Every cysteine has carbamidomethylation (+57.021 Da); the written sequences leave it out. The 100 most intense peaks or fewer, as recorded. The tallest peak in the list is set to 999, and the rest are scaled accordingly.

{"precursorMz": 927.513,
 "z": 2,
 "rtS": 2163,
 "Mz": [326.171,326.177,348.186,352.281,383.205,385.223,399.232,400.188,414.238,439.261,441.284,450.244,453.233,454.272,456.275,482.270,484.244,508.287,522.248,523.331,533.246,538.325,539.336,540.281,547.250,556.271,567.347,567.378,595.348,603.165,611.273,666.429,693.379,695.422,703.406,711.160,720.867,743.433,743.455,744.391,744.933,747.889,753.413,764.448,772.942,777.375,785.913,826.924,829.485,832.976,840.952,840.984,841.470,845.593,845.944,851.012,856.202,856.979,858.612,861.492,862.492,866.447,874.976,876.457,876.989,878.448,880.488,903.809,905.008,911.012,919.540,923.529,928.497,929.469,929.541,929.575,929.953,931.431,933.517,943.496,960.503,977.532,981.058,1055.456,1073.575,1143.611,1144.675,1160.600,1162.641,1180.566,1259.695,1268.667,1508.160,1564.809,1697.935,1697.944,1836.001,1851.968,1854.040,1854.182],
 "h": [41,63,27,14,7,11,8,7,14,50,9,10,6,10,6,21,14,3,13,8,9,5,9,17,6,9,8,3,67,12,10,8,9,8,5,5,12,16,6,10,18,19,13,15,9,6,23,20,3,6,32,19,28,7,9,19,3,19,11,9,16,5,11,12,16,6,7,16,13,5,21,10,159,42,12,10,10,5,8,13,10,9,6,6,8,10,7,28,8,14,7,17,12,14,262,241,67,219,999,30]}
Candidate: GVPDIIVNNAGTINKNSK
Confidence: 0.90
Modifications: none; Bonds covered: 8 of 17; Measured neutral mass: 1853.011 Da; Order not fixed by the main ion series: G1-V2, P3-D4, N8-A10, G11-T12, I13-K15, N16-K18
Labelled peaks: [(348.186, "y3"), (454.272, "a5"), (482.270, "b5"), (595.348, "b6"), (703.406, "y6"), (743.433, "y14++"), (840.952, "y16-NH3++"), (845.944, "b17-NH3++"), (861.492, "y8"), (1160.600, "y11"), (1259.695, "y12"), (1697.935, "y16")]

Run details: Sample from Arabidopsis thaliana. Experimental condition: material: seedlings; time: 10 days; extract: anti-GFP immunoprecipitation. Proteolysis was carried out with trypsin. The mass spectrometer used was timsTOF Pro, with CID as the fragmentation method.